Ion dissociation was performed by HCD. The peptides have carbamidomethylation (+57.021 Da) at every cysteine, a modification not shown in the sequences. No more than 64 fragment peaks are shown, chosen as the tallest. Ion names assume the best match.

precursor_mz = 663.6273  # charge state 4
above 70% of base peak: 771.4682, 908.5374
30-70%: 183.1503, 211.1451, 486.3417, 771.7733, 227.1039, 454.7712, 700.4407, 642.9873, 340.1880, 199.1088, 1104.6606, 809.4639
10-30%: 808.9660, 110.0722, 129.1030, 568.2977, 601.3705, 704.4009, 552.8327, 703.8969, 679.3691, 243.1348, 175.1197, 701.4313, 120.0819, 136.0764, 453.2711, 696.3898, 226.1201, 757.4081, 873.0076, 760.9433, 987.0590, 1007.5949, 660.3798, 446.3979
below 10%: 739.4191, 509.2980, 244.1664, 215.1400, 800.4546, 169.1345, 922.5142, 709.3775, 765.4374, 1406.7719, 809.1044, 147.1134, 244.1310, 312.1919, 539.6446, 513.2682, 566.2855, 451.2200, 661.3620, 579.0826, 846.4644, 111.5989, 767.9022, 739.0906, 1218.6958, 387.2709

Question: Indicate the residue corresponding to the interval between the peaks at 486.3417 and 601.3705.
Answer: The interval measures 115.0288 and matches aspartate (D), residue mass 115.0269.

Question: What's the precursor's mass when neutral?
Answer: A neutral mass of 2650.480 Da follows from (m/z − 1.00728) × 4.

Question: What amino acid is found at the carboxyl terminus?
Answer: Arginine, symbol R.

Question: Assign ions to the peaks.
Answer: y1 +R 175.12; y3 +VL 387.27; y4 +V 486.34; y5 +D 601.37; y6 +V 700.44; y7 +A 771.47; y8 +H 908.54; y8++ 454.77; y9 +V 1007.59; y10 +P 1104.66; y10++ 552.83; y11 +N 1218.70; y12++ +T 660.38; y13 +S 1406.77; y13++ 703.90; y15++ +PI 808.97; y15+++ 539.64; y16++ +K 873.01; y18++ +LD 987.06; y20+++ +LE 739.09; b2 +LP 211.15; b3 +E 340.19; b6 +PLE 679.37; y15-NH3++ 800.45; b6-H2O 661.36; a2 183.15; a3 312.19; internal PE-CO 199.11; internal LE-CO 215.14; internal PE 227.10; internal LE 243.13; internal DK 244.13; internal PLEL 453.27; internal PISTN 513.27; internal PEPLE 566.29; internal PLELD 568.30; imm. H 110.07; y13++ iso1 704.40; y20+++ iso1 739.42; y15++ iso1 809.46

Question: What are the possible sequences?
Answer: LPEPLELDKPISTNPVHAVDVVLR (confident)

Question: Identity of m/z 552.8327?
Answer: Ion: y10++. m/z: 552.8327. Corresponds to the last 10 residues (PVHAVDVVLR), charge 2+.